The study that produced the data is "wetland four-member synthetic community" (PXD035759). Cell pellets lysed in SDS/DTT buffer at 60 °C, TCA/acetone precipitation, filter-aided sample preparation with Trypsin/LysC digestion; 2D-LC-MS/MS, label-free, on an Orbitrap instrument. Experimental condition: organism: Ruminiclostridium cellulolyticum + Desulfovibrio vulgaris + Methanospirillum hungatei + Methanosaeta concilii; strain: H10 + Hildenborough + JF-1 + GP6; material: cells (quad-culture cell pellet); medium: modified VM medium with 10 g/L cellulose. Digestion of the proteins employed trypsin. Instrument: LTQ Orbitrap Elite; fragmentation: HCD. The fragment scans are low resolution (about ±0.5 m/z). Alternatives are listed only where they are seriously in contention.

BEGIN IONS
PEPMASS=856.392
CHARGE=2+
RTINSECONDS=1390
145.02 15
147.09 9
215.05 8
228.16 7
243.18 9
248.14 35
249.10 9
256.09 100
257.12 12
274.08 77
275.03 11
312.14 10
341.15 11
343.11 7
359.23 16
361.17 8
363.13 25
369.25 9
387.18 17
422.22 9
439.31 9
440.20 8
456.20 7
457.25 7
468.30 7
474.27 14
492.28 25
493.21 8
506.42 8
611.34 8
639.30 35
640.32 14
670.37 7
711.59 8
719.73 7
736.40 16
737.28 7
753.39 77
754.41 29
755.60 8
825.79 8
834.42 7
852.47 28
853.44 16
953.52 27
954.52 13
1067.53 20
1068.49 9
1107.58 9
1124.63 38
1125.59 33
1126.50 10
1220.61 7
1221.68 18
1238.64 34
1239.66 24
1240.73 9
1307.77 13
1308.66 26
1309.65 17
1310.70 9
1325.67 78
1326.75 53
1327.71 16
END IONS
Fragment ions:
m/z 145.02: b2
m/z 147.09: y1
m/z 248.14: y2
m/z 256.09: b3-H2O
m/z 274.08: b3
m/z 359.23: a4
m/z 363.13: y3
m/z 369.25: b4-H2O
m/z 387.18: b4
m/z 456.20: b5-H2O
m/z 468.30: y8-H2O++
m/z 474.27: b5
m/z 492.28: y4
m/z 493.21: y4 13C
m/z 639.30: y5
m/z 640.32: y5 13C
m/z 736.40: y6-NH3
m/z 737.28: y6-NH3 13C
m/z 753.39: y6
m/z 754.41: y6 13C
m/z 834.42: y7-H2O
m/z 852.47: y7
m/z 853.44: y7 13C
m/z 953.52: y8
m/z 954.52: y8 13C
m/z 1067.53: y9
m/z 1068.49: y9 13C
m/z 1107.58: y10-NH3
m/z 1124.63: y10
m/z 1125.59: y10 13C
m/z 1221.68: y11-NH3
m/z 1238.64: y11
m/z 1239.66: y11 13C
m/z 1308.66: y12-NH3
m/z 1309.65: y12-NH3 13C
m/z 1325.67: y12
m/z 1326.75: y12 13C
Sequences that fit:
* GSEISNGNTVNFEDTK [confident]
Modified residues: none
Molecular formula: C70H110N20O30
Bonds covered: 14 of 15
From protein: Na-Ca exchanger/integrin-beta4 (Ccel_2489, B8I652)
Taxon: Ruminiclostridium cellulolyticum
Cleavage: one end was not made by the enzyme